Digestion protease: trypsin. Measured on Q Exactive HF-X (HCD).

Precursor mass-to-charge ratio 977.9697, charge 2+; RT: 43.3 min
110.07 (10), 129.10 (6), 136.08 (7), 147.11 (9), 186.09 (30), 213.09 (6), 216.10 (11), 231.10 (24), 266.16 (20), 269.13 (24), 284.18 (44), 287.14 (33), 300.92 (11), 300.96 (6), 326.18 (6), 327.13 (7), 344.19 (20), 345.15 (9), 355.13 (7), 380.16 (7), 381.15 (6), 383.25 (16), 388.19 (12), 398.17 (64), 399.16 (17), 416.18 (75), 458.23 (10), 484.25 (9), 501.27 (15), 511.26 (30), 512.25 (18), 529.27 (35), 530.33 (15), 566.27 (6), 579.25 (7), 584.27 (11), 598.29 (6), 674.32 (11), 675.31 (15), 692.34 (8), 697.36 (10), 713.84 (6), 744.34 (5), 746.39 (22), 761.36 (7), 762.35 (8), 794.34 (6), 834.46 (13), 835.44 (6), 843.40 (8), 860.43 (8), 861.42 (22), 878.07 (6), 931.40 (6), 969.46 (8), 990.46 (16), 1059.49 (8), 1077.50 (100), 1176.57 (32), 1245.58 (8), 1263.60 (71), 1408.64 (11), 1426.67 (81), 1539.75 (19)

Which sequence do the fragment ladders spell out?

The precursor at m/z 977.9697 with charge 2+ has a neutral mass of 1953.925 Da.

Start at 19.018 (water plus a proton) and follow the y series from the C-terminus:
y1 147.11: +128.09 = K
y2 284.18: +137.07 = H
y3 383.25: +99.07 = V
y ion 746.39: +363.14 = a gap, left open
y ion 861.42: +115.03 = D
y ion 990.46: +129.04 = E
y ion 1077.50: +87.04 = S
y ion 1176.57: +99.07 = V
y ion 1263.60: +87.03 = S
y ion 1426.67: +163.07 = Y
y ion 1539.75: +113.08 = L/I
From the end of the y ladder to the whole peptide (MH+): 415.18 = a gap, left open

b series, read from the N-terminus, beginning at a proton (1.007):
b2 186.09: +185.08 = perhaps A + N, or G + Q (order unknown)
b3 287.14: +101.05 = T
b4 416.18: +129.04 = E
b5 529.27: +113.09 = L/I
b6 692.34: +163.07 = Y

Reading, N- to C-terminus: [185.08]TELYSVSED[363.14]VHK (unresolved stretches are given as masses). L = Leu or Ile.

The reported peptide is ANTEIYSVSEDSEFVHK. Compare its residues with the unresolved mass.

AN accounts for the 185.08 gap (calc. 185.080).
SEF accounts for the 363.14 gap (calc. 363.143).
Its calculated mass is 1953.896 Da, and the precursor gives 1953.925.

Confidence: 99%
Fragment matches: 110.07 is imm H, 129.10 is y1-H2O, 136.08 is imm Y, 147.11 is y1, 186.09 is b2, 213.09 is internal TE-H2O, 216.10 is internal NT, 231.10 is internal TE, 266.16 is y2-H2O, 269.13 is b3-H2O, 284.18 is y2, 287.14 is b3, 326.18 is internal TEI-H2O, 327.13 is internal NTE-H2O, 344.19 is internal TEI, 345.15 is internal NTE, 383.25 is y3, 388.19 is a4, 398.17 is b4-H2O, 399.16 is b4-NH3, 416.18 is b4, 458.23 is internal NTEI, 501.27 is a5, 511.26 is b5-H2O, 512.25 is b5-NH3, 529.27 is b5, 674.32 is b6-H2O, 675.31 is b6-NH3, 692.34 is b6, 713.84 is y12++, 746.39 is y6, 761.36 is b7-H2O, 762.35 is b7-NH3, 843.40 is y7-H2O, 860.43 is b8-H2O, 861.42 is y7, 990.46 is y8, 1059.49 is y9-H2O, 1077.50 is y9, 1176.57 is y10, 1245.58 is y11-H2O, 1263.60 is y11, 1426.67 is y12, 1539.75 is y13